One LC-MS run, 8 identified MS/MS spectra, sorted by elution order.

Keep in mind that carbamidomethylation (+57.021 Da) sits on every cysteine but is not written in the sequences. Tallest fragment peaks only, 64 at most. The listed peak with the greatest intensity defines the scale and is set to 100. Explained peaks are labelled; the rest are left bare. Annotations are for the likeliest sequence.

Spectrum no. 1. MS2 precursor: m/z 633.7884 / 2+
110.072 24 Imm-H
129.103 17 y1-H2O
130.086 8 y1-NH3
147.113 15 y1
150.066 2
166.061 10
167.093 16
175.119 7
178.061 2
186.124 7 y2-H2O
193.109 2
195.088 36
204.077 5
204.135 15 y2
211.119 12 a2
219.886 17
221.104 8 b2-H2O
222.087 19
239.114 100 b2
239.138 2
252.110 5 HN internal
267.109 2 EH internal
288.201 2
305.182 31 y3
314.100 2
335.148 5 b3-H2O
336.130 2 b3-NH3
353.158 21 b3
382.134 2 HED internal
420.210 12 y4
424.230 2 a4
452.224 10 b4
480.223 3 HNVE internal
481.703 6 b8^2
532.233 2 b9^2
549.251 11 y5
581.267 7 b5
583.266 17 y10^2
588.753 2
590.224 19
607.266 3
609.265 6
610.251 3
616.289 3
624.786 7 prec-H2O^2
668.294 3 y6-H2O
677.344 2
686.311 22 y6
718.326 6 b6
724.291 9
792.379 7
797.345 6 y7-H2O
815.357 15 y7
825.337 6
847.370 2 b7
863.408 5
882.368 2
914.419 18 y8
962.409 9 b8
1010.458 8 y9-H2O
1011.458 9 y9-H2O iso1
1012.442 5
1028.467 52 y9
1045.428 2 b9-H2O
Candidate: THNVEHEDTGK (prob. 0.99)
Molecular formula: C51H79N17O21
Monoisotopic mass: 1265.5636 Da
Bond coverage: 10 of 10
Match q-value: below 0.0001
Neutral mass: 1265.562 Da
Stretches of unproven order: none

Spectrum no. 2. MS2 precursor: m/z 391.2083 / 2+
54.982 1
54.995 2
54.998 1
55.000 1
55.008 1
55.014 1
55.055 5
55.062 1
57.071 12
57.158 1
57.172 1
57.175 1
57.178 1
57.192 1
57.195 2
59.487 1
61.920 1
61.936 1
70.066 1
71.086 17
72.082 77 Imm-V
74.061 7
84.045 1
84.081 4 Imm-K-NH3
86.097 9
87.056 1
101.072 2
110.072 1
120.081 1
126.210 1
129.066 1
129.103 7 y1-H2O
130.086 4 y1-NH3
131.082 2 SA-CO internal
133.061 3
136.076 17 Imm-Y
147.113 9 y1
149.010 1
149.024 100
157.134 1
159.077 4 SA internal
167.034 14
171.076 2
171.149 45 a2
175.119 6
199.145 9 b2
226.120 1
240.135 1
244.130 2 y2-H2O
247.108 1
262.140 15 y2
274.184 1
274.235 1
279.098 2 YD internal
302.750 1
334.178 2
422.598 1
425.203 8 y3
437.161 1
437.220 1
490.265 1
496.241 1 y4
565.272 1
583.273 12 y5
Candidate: VVSAYDK (prob. 0.99)
Molecular formula: C35H56N8O12
Monoisotopic mass: 780.4018 Da
Bond coverage: 5 of 6
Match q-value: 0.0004
Neutral mass: 780.402 Da
Stretches of unproven order: none

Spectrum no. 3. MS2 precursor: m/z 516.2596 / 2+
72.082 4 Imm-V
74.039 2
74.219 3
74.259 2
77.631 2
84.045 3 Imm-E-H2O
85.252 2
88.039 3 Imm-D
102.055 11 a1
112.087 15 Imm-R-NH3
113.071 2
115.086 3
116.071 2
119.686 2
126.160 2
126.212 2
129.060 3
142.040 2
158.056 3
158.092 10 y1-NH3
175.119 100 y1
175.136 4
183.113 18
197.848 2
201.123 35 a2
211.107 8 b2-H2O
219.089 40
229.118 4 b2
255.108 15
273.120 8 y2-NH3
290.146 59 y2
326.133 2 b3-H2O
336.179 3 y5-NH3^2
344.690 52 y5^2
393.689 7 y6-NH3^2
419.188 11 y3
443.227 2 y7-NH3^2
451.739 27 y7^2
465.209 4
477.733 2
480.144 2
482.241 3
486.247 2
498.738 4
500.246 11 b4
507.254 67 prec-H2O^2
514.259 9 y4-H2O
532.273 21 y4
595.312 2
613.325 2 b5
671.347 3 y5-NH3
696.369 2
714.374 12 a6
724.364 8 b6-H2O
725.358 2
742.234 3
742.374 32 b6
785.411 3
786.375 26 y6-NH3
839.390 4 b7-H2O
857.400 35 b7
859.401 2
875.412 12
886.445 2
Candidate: EVDRLEDR (prob. 0.99)
Molecular formula: C41H70N14O17
Monoisotopic mass: 1030.5043 Da
Bond coverage: 7 of 7
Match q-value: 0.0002
Neutral mass: 1030.505 Da
Stretches of unproven order: none

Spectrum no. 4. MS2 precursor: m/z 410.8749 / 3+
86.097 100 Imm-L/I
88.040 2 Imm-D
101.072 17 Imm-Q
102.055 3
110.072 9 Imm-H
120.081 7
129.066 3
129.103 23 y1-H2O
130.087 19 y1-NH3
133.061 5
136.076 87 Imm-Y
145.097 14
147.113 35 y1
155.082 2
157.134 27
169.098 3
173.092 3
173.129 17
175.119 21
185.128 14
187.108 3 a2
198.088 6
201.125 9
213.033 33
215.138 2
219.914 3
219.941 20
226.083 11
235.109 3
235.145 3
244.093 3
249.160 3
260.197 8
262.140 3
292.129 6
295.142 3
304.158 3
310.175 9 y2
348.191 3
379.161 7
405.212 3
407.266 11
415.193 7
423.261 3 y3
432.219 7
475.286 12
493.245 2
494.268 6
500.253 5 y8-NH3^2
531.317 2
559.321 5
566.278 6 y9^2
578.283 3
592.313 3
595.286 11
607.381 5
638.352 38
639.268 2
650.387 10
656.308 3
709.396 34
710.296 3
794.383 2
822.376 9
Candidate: VDQDHVNLYK (prob. 0.90)
Molecular formula: C54H83N15O18
Monoisotopic mass: 1229.6041 Da
Bond coverage: 4 of 9
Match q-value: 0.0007
Neutral mass: 1229.603 Da
Stretches of unproven order: D2-N7

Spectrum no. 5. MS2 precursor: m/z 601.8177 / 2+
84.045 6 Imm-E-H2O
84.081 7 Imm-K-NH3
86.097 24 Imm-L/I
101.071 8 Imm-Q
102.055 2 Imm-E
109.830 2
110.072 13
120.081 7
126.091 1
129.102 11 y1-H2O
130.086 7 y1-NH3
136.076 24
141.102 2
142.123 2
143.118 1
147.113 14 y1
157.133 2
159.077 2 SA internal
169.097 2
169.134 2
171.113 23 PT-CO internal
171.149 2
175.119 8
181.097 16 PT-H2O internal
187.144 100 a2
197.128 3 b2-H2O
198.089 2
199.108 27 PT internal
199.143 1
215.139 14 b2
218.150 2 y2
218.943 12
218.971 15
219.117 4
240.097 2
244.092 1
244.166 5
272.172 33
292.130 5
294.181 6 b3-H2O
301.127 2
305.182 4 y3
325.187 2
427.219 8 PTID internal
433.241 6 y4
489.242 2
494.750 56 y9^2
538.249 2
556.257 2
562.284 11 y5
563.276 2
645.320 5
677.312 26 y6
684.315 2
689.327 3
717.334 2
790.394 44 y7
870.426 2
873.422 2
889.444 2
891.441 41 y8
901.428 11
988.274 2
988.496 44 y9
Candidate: TIPTIDEQSAK (prob. 0.99)
Molecular formula: C51H87N13O20
Monoisotopic mass: 1201.6190 Da
Bond coverage: 9 of 10
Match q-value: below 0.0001
Neutral mass: 1201.621 Da
Stretches of unproven order: T1-I2

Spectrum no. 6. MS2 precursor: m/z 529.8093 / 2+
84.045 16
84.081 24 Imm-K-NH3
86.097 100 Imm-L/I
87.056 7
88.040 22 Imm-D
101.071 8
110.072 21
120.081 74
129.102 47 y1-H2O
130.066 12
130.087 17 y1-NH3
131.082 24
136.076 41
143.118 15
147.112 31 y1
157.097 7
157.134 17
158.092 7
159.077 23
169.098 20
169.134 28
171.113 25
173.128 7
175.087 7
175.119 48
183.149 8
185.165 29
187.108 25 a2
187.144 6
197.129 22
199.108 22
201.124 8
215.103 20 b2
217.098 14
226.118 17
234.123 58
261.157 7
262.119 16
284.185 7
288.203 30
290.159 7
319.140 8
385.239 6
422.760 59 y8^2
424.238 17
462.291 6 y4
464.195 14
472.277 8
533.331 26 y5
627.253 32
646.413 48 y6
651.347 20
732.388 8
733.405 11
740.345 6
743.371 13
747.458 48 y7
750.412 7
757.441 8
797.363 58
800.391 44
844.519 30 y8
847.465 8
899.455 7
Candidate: VDPTLATTLK (prob. 0.99)
Molecular formula: C47H83N11O16
Monoisotopic mass: 1057.6019 Da
Bond coverage: 6 of 9
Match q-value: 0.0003
Neutral mass: 1057.604 Da
Stretches of unproven order: V1-D2, T7-L9

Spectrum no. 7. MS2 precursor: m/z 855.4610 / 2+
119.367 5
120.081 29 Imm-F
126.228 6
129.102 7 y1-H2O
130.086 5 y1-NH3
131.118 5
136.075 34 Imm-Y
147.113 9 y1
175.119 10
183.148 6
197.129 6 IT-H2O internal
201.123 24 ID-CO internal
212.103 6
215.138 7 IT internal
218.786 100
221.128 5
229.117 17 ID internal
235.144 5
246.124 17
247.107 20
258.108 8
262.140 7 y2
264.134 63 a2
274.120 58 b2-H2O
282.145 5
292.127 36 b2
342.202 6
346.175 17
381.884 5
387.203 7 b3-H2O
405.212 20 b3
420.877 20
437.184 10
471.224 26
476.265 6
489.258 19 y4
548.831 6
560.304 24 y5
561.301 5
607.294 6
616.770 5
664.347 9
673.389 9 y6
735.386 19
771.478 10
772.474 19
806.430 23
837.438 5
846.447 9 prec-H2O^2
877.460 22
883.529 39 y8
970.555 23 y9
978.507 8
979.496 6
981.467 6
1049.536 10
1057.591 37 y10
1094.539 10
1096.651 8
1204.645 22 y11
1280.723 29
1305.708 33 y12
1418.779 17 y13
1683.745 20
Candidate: QYITFSSPLLANIDK (prob. 0.99)
Molecular formula: C79H124N18O24
Monoisotopic mass: 1708.9036 Da
Bond coverage: 11 of 14
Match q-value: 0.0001
Neutral mass: 1708.907 Da
Stretches of unproven order: Q1-Y2, P8-L9, N12-I13
Likely co-fragmented peptide: LCYVALDFEQEM[+15.9949]ATAAASTSLEK (3+, m/z 855.40): b3 437.184, y6 664.347, y7 735.386, y8 806.430, y9 877.460, y10 978.507

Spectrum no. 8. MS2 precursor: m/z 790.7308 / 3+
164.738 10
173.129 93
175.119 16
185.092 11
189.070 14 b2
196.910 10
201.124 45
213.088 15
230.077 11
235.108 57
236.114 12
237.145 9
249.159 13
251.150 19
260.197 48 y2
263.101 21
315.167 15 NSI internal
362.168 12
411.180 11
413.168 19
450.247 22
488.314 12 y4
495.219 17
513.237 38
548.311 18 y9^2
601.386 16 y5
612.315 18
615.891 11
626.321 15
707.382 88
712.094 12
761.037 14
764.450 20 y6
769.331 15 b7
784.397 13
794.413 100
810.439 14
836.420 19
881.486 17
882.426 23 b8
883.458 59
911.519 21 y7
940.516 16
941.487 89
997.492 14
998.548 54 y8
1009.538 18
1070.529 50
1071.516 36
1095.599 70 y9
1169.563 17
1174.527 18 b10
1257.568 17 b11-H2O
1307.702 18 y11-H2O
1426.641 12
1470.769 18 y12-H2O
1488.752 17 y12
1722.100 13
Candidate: MGENSIHIYETPSFYLLDLK (prob. 0.99)
Molecular formula: C109H164N24O33S
Monoisotopic mass: 2369.1613 Da
Bond coverage: 11 of 19
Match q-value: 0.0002
Neutral mass: 2369.171 Da
Stretches of unproven order: M1-G2, E3-H7, Y9-E10, L17-D18, L19-K20
Likely co-fragmented peptide: DFVLHTAVNDGQEFSGSIFQR (3+, m/z 789.71): y1 175.119, b2 263.101, b3 362.168, y3 450.247, b5 612.315, y6 707.382, b7 784.397, y7 794.413, y8 941.487, y9 1070.529, b11 1169.563

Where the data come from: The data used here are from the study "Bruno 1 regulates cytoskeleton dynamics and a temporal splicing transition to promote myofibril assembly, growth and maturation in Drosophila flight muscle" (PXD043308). Species: Drosophila melanogaster. Conditions of this sample: material: flight muscle. Digestion: trypsin. For these measurements the instrument was Q Exactive HF and fragmentation was done by HCD.